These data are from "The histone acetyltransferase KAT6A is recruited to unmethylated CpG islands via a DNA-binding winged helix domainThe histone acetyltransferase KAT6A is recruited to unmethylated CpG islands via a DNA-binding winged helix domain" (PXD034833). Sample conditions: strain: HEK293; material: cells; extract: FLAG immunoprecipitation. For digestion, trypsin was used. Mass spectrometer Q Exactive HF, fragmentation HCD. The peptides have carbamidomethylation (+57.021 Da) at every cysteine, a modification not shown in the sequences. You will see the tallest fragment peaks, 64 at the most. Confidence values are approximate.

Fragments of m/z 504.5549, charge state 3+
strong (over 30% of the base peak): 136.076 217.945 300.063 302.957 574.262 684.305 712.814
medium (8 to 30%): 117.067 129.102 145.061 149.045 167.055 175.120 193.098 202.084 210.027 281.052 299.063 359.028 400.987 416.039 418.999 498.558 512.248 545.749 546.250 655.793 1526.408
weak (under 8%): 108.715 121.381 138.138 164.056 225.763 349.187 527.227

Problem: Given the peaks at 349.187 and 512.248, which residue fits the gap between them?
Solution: Observed 163.061, residue mass 163.063, matched to tyrosine (Y).

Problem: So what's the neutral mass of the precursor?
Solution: 1510.643 Da = 3 × (m/z − 1.00728).

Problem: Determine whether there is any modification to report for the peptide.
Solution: The answer is no.

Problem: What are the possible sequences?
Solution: SGGYGGSRDYYSSR
Match probability: 99%
Other contenders: none found

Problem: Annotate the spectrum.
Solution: 175.12 -> y1; 349.19 -> y3; 512.25 -> y4; 545.75 -> y9++; 574.26 -> y10++; 655.79 -> y11++; 684.31 -> y12++; 712.81 -> y13++; 145.06 -> b2; 202.08 -> b3; 117.07 -> a2; 498.56 -> parent-H2O+++; 136.08 -> immonium Y; 546.25 -> y9++ isotope